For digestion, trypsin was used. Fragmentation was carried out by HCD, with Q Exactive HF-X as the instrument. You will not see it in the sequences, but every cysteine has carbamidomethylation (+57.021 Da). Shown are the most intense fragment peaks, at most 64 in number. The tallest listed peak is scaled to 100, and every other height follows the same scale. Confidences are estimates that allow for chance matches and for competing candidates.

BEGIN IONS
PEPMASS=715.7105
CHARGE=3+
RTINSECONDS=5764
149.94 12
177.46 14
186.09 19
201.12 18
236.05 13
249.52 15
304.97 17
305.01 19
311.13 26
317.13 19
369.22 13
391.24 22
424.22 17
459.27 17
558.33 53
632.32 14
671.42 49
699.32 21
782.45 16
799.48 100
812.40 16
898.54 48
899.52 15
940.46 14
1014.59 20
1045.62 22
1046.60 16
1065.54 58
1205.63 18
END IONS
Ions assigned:
y(4)	459.27
y(5) +V	558.33
y(6) +L	671.42
y(7) +Q	799.48
y(8) +V	898.54
y(9) +F	1045.62
y(10) +C	1205.63
b(6)	699.32
b(7) +L	812.40
b(8) +Q	940.46
y(7)-NH3	782.45
b(3)-NH3	311.13
b(4)-NH3	424.22
Best match: QAQLEELQCFVQLVNGLR (0.99)
Error: +2.3 ppm
Intensity explained: 58%
Cleavages seen: 9 of 17
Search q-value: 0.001
Order not shown by the fragments: Q1-E6, N15-R18